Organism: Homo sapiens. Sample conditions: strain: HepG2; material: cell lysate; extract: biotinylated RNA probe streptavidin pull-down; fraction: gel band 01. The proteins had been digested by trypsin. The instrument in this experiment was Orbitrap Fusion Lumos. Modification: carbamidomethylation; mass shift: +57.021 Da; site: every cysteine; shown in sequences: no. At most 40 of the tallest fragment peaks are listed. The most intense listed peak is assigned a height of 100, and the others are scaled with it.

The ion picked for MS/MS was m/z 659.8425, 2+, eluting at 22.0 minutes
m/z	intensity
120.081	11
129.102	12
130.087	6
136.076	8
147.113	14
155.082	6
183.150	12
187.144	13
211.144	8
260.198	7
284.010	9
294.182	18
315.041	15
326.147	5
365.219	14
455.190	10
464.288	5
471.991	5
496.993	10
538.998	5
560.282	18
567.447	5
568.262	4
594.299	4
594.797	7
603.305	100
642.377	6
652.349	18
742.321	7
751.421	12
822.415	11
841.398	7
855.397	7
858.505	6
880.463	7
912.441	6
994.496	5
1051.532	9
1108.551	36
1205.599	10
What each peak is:
- Imm-F, 120.08
- y1-H2O, 129.10
- y1-NH3, 130.09
- y1, 147.11
- PG internal, 155.08
- a2, 183.15
- b2, 211.14
- y2, 294.18
- PGGN internal, 326.15
- y3, 365.22
- PGGNE internal, 455.19
- y4, 464.29
- y12-H2O^2, 594.30
- y12-NH3^2, 594.80
- y12^2, 603.31
- y6, 652.35
- y7, 751.42
- b9, 855.40
- y8, 880.46
- y9, 994.50
- y10, 1051.53
- y11, 1108.55
- y12, 1205.60
Top hit: LPGGNEVGMVAFK
Posterior probability: 99%
Not ruled out: none close
Mods: none
Molecular formula: C59H95N15O17S
Calculated monoisotopic mass: 1317.6751 Da
Mass error: -3.5 ppm
Intensity explained: 70%
Bonds covered: 11 of 12
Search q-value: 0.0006
Species: Homo sapiens
Precursor neutral mass: 1317.670 Da
Residues whose order the peaks leave open: G8-M9